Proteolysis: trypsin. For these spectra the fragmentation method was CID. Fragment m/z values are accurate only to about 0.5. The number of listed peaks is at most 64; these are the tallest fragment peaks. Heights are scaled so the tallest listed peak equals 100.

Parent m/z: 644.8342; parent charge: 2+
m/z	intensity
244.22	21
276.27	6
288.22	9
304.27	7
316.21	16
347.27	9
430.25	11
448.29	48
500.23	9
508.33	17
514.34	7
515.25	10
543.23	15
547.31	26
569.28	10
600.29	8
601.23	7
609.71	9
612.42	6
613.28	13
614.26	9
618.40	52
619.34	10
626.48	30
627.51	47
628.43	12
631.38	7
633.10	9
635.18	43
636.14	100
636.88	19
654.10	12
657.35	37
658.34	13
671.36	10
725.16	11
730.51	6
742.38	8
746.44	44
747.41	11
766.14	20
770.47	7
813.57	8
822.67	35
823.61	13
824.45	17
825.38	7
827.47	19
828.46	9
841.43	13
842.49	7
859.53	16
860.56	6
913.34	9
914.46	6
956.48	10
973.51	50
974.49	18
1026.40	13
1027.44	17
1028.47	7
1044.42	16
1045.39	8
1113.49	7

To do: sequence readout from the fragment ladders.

The precursor is at m/z 644.8342, its charge is 2+, and its neutral mass is 1287.654 Da.

The y series is read from the C-terminus and starts from water plus a proton (19.018):
y2 276.27: +257.25 = perhaps A + W, or C(+57.02) + P, or E + K/Q, or R + T (order unknown)
y3 347.27: +71.00 = A
y4 448.29: +101.02 = T
y5 547.31: +99.02 = V
y6 618.40: +71.09 = A
y7 746.44: +128.04 = K/Q
y8 859.53: +113.09 = L/I
y9 973.51: +113.98 = N
What is left from the last y ion to MH+: 315.15 = perhaps E + W (order unknown)

b series, N-terminal end first, starting from the mass of a proton (1.007):
b2 316.21: +315.20 = perhaps E + W (order unknown)
b3 430.25: +114.04 = N
b4 543.23: +112.98 = L/I
b5 671.36: +128.13 = K/Q
b6 742.38: +71.02 = A
b7 841.43: +99.05 = V

These singly charged ions give only part of the sequence: [315.20]NL(K/Q)AVTA[257.25]. L stands for leucine or isoleucine, which have the same mass.

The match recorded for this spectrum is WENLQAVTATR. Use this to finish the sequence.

315.20 Da is WE, whose residues add up to 315.122.
257.25 Da is TR, whose residues add up to 257.149.
Peptide mass: 1287.657 Da (calculated).

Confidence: 99%
Peak labels:
mz,ion
276.27,y2
288.22,a2
316.21,b2
347.27,y3
430.25,b3
448.29,y4
515.25,a4
543.23,b4
547.31,y5
600.29,y6-H2O
618.40,y6
619.34,y6 isotope
636.14,precursor-H2O 2+
671.36,b5
742.38,b6
746.44,y7
747.41,y7 isotope
824.45,b7-NH3
825.38,b7-NH3 isotope
841.43,b7
859.53,y8
860.56,y8 isotope
973.51,y9
974.49,y9 isotope